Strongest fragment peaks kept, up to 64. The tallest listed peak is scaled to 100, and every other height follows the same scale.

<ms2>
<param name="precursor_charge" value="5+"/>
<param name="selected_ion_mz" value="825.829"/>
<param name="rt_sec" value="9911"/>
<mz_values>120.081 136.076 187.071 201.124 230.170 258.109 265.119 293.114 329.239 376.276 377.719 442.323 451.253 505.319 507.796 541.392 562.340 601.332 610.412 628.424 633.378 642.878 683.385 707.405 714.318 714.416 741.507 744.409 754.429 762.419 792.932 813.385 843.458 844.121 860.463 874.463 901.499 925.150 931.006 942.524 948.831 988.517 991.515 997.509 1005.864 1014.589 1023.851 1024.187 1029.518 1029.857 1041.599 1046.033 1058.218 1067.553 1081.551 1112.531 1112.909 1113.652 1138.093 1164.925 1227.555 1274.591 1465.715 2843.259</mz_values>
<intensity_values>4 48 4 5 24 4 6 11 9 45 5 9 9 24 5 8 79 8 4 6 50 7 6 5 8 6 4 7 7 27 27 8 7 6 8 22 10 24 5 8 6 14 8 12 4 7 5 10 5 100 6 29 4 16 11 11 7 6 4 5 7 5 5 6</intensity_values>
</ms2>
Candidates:
1) [TMT6plex]-VLVSLSAGGRDEGNYLDDALVRQDAQDLYEAGEK[TMT6plex] (prob. 99%)
PTMs: a TMT 6/10/11-plex tag on the N-terminus and a TMT 6/10/11-plex tag on K34
Formula: C172[13C]8H288N46[15N]2O62
Bond coverage: 25 of 33
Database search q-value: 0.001
Observed mass: 4124.109 Da
Ions assigned: 136.076 = immonium Y, 187.071 = internal-EG, 201.124 = internal-SL, 230.170 = intact tag, 258.109 = internal-EAG, 265.119 = internal-YE-CO, 293.114 = internal-YE, 329.239 = b(1), 376.276 = y(1), 442.323 = b(2), 505.319 = y(2), 541.392 = b(3), 562.340 = y(3), 610.412 = b(4)-H2O, 628.424 = b(4), 633.378 = y(4), 642.878 = b(11)^2, 707.405 = b(12)^2, 741.507 = b(5), 744.409 = y(5)-H2O, 762.419 = y(5), 792.932 = b(14)^2, 844.121 = b(22)^3, 874.463 = b(15)^2, 925.150 = b(24)^3, 931.006 = b(16)^2, 948.831 = b(25)^3, 988.517 = b(17)^2, 991.515 = b(26)^3, 1029.857 = b(27)^3, 1046.033 = b(18)^2, 1067.553 = b(28)^3, 1081.551 = b(19)^2, 1138.093 = b(20)^2, 1164.925 = b(30)^3

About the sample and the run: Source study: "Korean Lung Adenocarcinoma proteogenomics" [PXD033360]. organism=Homo sapiens. Sample details: material: lung tissue; clinical group: never-smoker lung adenocarcinoma without EGFR or ALK alteration; extract: tryptic peptides, high-pH reversed-phase fraction, global proteome; fraction: 14. Proteins were subjected to digestion with trypsin. Which instrument and fragmentation? Q Exactive and HCD.